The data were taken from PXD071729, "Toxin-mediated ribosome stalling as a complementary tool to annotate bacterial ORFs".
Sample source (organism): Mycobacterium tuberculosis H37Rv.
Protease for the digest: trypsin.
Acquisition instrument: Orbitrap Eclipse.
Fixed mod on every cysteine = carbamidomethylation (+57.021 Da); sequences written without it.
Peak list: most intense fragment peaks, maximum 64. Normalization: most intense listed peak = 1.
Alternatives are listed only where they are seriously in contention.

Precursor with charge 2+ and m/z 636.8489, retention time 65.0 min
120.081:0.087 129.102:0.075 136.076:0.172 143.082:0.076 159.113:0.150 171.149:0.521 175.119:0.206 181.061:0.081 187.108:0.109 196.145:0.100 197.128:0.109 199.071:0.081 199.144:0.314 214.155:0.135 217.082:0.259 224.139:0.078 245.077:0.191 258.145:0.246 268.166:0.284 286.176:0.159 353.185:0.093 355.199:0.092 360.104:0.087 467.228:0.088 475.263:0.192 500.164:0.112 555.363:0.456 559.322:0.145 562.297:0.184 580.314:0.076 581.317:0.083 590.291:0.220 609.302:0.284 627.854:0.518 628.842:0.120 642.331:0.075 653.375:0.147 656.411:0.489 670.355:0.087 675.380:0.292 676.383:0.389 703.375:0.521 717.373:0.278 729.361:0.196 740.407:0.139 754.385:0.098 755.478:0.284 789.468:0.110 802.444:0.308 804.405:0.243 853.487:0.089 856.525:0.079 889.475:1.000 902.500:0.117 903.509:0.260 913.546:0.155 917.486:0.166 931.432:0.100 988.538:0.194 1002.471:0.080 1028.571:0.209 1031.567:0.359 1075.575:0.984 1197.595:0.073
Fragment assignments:
- 175.12: y1+
- 853.49: b9+
- 627.85: parent-H2O++
Potential peptides: {"AIASLPVSNASSR": "low, 60%"}
Precursor neutral mass: 1271.683 Da
Likely also present: VVSVSVIDQTAR (2+, m/z 637.36): b2+ 199.14, b3+ 286.18, y4+ 475.26, y5+ 590.29, y6+ 703.38, y7+ 802.44, y8+ 889.48, y9+ 988.54, y10+ 1075.58